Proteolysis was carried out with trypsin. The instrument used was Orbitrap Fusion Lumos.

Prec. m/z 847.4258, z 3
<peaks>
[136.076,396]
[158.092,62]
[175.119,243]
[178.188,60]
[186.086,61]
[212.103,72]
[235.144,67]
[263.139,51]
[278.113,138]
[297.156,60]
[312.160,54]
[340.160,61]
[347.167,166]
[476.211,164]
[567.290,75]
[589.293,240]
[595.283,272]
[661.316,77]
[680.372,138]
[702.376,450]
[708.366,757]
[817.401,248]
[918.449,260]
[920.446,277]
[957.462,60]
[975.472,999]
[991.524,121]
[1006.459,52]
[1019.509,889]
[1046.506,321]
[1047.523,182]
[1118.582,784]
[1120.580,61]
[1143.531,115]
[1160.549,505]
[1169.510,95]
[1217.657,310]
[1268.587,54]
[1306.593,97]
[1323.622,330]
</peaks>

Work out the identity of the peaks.
136.08 imm(Y), 158.09 y1-NH3, 175.12 y1, 186.09 internal NA, 235.14 internal VY-CO, 263.14 internal VY, 278.11 internal YN, 347.17 y3, 476.21 y4, 567.29 a5, 589.29 y5, 595.28 b5, 680.37 a6, 702.38 y6, 708.37 b6, 817.40 y7, 918.45 y8, 920.45 b8, 957.46 y9-H2O, 975.47 y9, 991.52 a9, 1019.51 b9, 1046.51 y10, 1118.58 b10, 1143.53 y11-NH3, 1160.55 y11, 1217.66 b11, 1306.59 y12-NH3, 1323.62 y12

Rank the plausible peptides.
SLQEHLPDVVVYNAGTDILEGDR (very high, 99%)

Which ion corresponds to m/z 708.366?
You are looking at b6 at m/z 708.366, which corresponds to the first 6 residues (SLQEHL), charge 1+.

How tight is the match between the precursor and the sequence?
Referenced to the computed m/z of 847.4258, the error is 0.0 ppm.